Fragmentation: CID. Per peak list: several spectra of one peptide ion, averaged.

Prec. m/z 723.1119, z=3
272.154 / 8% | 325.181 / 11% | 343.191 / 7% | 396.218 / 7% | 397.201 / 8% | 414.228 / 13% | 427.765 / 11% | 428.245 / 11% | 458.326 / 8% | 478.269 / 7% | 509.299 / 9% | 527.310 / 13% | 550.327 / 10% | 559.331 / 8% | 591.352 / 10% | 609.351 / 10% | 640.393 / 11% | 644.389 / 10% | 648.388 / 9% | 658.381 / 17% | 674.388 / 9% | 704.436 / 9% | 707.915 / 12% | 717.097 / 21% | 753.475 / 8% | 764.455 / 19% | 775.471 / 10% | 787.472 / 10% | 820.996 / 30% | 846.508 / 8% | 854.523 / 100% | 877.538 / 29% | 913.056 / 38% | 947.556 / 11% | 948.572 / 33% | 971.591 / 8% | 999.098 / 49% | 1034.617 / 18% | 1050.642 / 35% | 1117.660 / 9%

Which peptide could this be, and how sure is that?
VATAALLLVHQPVPLADVLVK
Assignment confidence: secure, 99%

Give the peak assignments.
y8 854.52 | y19++ 999.10 | y17++ 913.06 | y10 1050.64 | y18++ 948.57 | y15++ 821.00 | y16++ 877.54 | p-H2O+++ 717.10 | y14++ 764.46 | y20++ 1034.62 | y12++ 658.38 | b6 527.31 | b5 414.23 | y13++ 707.92 | b7 640.39 | y8++ 427.77 | b4-H2O 325.18 | b11-H2O++ 550.33 | int PLADVL 609.35 | y6 644.39 | b6-H2O 509.30 | b13-H2O++ 648.39 | b11 1117.66 | int PLAD 397.20 | b10-H2O 971.59 | b3 272.15 | b8 753.48 | y4 458.33 | b11++ 559.33 | b4 343.19 | b5-H2O 396.22 | int LVHQ 478.27

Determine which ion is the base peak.
The ion y8 gives the peak at m/z 854.523; it corresponds to the last 8 residues (PLADVLVK), charge 1+.

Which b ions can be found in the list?
b3, b4, b5, b6, b7, b8 and b11.

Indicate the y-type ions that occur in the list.
y4, y6, y8, y10, y12, y13, y14, y15, y16, y17, y18, y19 and y20.

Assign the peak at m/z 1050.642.
Peak m/z 1050.642 -> y10: the last 10 residues (PVPLADVLVK), charge 1+.